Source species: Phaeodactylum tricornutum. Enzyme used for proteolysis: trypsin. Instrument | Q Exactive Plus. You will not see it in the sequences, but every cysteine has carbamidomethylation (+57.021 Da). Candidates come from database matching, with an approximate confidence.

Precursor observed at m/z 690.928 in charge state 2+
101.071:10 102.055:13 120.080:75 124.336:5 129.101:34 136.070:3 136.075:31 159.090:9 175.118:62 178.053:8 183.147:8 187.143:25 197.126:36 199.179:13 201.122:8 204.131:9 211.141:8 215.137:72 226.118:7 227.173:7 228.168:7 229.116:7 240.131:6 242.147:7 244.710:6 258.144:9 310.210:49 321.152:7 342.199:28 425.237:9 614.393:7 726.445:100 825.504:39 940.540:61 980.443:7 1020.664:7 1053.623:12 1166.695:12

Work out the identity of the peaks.
175.118 [y1], 183.147 [int. PL-CO], 187.143 [a2], 197.126 [b2-H2O], 199.179 [int. LL-CO], 201.122 [int. LD-CO], 211.141 [int. PL], 215.137 [b2], 227.173 [int. LL], 229.116 [int. LD], 310.210 [b3-H2O], 342.199 [int. LLD], 425.237 [int. LDVP], 726.445 [y6], 825.504 [y7], 940.540 [y8], 1053.623 [y9], 1166.695 [y10]

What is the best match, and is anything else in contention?
LTLLDVPLLIDR
How sure: almost certain, 99%

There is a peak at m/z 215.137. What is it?
The ion at m/z 215.137 is b2, corresponding to the first 2 residues (LT), charge 1+.

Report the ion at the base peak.
mz=726.445; ion=y6; description=the last 6 residues (PLLIDR), charge 1+